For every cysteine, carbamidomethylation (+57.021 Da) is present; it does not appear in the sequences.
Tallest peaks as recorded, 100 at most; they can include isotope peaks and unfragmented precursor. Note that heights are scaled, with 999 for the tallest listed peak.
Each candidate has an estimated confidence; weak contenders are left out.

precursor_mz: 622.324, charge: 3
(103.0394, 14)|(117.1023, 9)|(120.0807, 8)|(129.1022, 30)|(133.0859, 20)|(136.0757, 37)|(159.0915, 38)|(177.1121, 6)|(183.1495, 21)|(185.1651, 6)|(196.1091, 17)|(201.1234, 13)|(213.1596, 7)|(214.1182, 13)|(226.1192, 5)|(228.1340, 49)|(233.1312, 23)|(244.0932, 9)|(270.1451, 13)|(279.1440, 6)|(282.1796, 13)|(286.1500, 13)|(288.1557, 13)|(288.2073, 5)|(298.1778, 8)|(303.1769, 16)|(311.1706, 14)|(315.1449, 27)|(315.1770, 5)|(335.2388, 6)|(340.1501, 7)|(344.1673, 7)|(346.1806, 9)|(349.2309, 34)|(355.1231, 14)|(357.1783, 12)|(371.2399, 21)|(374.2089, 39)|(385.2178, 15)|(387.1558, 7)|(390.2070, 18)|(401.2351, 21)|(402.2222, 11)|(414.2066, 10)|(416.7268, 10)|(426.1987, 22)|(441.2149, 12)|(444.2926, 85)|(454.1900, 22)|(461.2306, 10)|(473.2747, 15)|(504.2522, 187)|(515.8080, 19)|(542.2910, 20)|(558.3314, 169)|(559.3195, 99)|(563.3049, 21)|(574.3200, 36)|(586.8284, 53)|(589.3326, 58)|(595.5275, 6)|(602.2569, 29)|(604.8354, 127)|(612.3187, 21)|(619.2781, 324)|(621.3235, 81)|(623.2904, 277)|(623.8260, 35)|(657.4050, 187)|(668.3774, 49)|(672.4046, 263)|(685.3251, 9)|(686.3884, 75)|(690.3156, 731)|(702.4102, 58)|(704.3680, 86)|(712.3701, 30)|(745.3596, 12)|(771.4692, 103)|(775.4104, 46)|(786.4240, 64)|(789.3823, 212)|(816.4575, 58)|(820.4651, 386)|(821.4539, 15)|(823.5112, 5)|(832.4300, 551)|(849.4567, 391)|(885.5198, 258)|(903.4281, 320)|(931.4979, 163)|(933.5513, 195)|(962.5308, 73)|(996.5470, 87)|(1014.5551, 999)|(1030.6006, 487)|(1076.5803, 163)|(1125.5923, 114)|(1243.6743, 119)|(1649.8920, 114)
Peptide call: M[+15.9949]IKPLSYLNVADNSGAR (prob. 99%)
Modifications: oxidation on M1
Monoisotopic mass: 1863.9513 Da
Intensity explained: 37%
Backbone bonds with an ion: 9 of 16
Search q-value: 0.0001
Source protein: Large ribosomal subunit protein uL14c (rpl14, P11094)
Measured neutral mass: 1863.950 Da
Identified fragments: 303.18 -> y3+, 390.21 -> y4+, 504.25 -> y5+, 619.28 -> y6+, 690.32 -> y7+, 789.38 -> y8+, 903.43 -> y9+, 686.39 -> b6+, 849.46 -> b7+, 962.53 -> b8+, 1076.58 -> b9+, 286.15 -> y3-NH3+, 602.26 -> y6-NH3+, 668.38 -> b6-H2O+, 832.43 -> b7-NH3+, 233.13 -> a2+, 821.45 -> a7+, 298.18 -> internal PLS, 574.32 -> internal PLSYL, 136.08 -> imm. Y
Probably co-isolated: GAWVGAGPEFVR (2+), giving 315.14 -> b3+, 704.37 -> y6+, 775.41 -> y7+, 931.50 -> y9+

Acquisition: Biological source: Chlamydomonas reinhardtii. Protein cleavage by trypsin. Spectrometer: Q Exactive HF.